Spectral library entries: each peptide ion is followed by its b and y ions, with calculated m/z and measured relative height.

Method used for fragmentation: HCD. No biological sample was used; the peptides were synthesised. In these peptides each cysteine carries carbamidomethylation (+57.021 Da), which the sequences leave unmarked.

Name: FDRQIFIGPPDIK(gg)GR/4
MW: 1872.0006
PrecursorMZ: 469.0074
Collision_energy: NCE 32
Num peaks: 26
175.119 30 y1
232.140 180 y2
237.643 10 y3²⁺
263.103 10 b2
274.135 50 b4²⁺
294.185 60 y4²⁺
299.503 10 y7³⁺
330.677 40 b5²⁺
400.225 240 y6²⁺
404.211 30 b6²⁺
419.204 100 b3
448.751 739 y7²⁺
474.278 340 y3
477.262 140 y8²⁺
489.264 20 b8²⁺
533.804 20 y9²⁺
547.262 280 b4
587.362 270 y4
660.346 450 b5
702.389 230 y5
799.442 999 y6
807.415 360 b6
896.495 60 y7
920.499 70 b7
953.516 150 y8
977.520 100 b8

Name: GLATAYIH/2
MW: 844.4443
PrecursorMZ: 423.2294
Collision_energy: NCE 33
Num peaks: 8
156.077 999 y1
171.113 460 b2
242.150 70 b3
269.161 390 y2
432.224 160 y3
503.261 210 y4
604.309 160 y5
675.346 180 y6

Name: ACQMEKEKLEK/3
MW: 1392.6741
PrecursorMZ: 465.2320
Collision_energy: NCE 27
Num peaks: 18
147.113 147 y1
232.075 326 b2
276.155 53 y2
360.134 63 b3
387.740 116 y6²⁺
389.239 53 y3
452.261 42 y7²⁺
491.174 21 b4
517.334 42 y4
517.781 315 y8²⁺
559.770 32 b9²⁺
581.810 799 y9²⁺
624.292 74 b10²⁺
646.377 63 y5
661.826 999 y10²⁺
774.472 53 y6
903.515 74 y7
1034.555 42 y8

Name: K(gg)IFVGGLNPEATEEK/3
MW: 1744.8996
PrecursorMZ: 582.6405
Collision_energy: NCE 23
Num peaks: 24
147.113 20 y1
276.155 40 y2
356.229 70 b2
358.708 30 b6²⁺
402.193 999 y7²⁺
405.198 10 y3
415.250 70 b7²⁺
459.214 230 y8²⁺
472.272 130 b8²⁺
503.298 40 b3
506.246 40 y4
520.798 10 b9²⁺
572.778 20 y11²⁺
585.319 20 b10²⁺
602.366 100 b4
622.312 10 y12²⁺
659.388 50 b5
695.846 30 y13²⁺
706.325 80 y6
716.409 420 b6
803.378 879 y7
829.493 390 b7
917.421 110 y8
943.536 250 b8